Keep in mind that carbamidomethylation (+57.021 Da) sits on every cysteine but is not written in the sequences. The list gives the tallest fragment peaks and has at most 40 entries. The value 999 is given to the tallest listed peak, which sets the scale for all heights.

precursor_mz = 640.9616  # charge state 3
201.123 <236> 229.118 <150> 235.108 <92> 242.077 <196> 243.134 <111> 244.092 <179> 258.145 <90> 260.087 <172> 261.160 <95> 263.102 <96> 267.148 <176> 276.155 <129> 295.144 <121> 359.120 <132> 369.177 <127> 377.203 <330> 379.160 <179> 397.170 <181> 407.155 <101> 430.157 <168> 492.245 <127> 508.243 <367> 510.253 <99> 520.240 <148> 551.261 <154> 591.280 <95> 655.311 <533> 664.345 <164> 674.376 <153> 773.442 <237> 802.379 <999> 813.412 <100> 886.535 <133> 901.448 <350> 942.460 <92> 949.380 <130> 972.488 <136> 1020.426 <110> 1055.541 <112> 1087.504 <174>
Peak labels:
y2: 276.155
y3: 377.203
y4: 508.243
y5: 655.311
y6: 802.379
y7: 901.448
y8: 972.488
y9: 1087.504
b3: 260.087
b4: 407.155
b5: 520.240
b6: 591.280
b9: 949.380
b10: 1020.426
y2-18: 258.145
b3-18: 242.077
a4: 379.160
a5: 492.245
DF-28 internal: 235.108
DQ internal: 244.092
FL internal: 261.160
DF internal: 263.102
FF-28 internal: 267.148
FF internal: 295.144
DQD internal: 359.120
ADQD internal: 430.157
Call: GSDFLADQDAVFFMTEK - 99%
Backbone bonds with an ion: 12 of 16
Source protein: Succinate dehydrogenase flavoprotein subunit (frdA, O66855)
Position in protein: 75-91
Order not shown by the fragments: G1-D3, D7-Q8, E16-K17

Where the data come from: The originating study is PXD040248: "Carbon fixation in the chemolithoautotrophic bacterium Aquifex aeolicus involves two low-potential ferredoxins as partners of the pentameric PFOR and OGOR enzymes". The sample was taken from Aquifex aeolicus. The sample: strain: VF5; material: cells; medium: SME mineral medium with thiosulfate under H2/CO2; time: late exponential phase; extract: total protein extract (5% SDS), S-Trap digestion. The proteins had been digested by trypsin. Instrument: Q Exactive, HCD.